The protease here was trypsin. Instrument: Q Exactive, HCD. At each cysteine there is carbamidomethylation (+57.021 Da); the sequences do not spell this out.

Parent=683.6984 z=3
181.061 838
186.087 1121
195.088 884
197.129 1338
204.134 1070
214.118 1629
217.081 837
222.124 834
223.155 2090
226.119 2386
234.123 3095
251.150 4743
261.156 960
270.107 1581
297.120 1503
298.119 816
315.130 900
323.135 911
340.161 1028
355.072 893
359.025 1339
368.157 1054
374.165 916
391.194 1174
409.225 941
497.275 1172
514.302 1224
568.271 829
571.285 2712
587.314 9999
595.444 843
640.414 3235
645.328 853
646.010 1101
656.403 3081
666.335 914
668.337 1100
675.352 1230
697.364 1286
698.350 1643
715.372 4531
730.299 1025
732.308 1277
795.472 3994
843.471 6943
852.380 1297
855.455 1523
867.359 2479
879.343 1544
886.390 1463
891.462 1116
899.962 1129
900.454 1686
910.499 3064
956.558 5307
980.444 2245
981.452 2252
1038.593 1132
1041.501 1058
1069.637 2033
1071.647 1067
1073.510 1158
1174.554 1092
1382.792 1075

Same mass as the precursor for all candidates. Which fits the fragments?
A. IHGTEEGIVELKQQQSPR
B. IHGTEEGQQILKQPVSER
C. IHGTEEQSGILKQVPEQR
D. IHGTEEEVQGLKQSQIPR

Best fit: B
Matching the b and y ions to the spectrum gives 4 for A, 12 for B, 4 for C and 4 for D.

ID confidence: 99%
Marked peaks:
ion	m/z
y5	587.314
y7	843.471
y8	956.558
b2	251.150
y6	715.372
int(QP)	226.119
b9 13C	981.452
b9	980.444
a2	223.155
y9	1069.637
y6-NH3	698.350
int(EGQ-H2O)	297.120
int(PV)	197.129
b8	852.380
y6-H2O	697.364
y3	391.194
y16++	899.962
int(GQ)	186.087
y16-NH3++	891.462
y12	1382.792
b4	409.225
y3-NH3	374.165
int(EGQ)	315.130
int(HG)	195.088
int(SE)	217.081